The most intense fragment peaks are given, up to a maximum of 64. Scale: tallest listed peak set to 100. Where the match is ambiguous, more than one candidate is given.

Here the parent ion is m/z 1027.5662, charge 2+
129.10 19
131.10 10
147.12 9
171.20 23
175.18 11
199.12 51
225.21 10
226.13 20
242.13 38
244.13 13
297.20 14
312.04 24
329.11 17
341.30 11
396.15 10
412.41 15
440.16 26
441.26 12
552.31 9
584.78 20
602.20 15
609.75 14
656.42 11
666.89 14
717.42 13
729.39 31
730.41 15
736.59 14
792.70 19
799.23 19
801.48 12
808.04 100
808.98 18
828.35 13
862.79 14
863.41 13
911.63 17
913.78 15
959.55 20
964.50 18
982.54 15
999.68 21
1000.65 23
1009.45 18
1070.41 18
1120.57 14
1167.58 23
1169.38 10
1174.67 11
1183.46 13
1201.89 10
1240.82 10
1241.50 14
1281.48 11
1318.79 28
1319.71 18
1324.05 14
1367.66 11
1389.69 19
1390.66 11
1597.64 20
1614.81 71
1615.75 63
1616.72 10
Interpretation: VVLQPQAGSSQGTAQGLSVVK
Match confidence: 99%
PTMs: none | Theoretical neutral mass: 2053.1168 Da | Intensity explained: 41% | Backbone bonds with an ion: 9 of 20 | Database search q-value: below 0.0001
Peaks accounted for:
- y1-H2O, 129.10
- y1, 147.12
- a2, 171.20
- b2, 199.12
- b4, 440.16
- y7, 730.41
- y8, 801.48
- y17(2+), 808.04
- b9-NH3, 863.41
- y10, 959.55
- y12, 1174.67
- y14, 1318.79
- y14+i, 1319.71
- y15, 1389.69
- y15+i, 1390.66
- y17, 1614.81
- y17+i, 1615.75

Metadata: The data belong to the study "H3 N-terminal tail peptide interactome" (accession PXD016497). The sample material stems from Xenopus laevis. Recorded for this sample: material: egg extract; extract: biotinylated H3.3 N-terminal tail peptide pull-down, streptavidin beads. Digestion protease: trypsin. MS2 spectra: HCD, acquired on Orbitrap Fusion. Expect fragment mass errors of up to 0.5 m/z.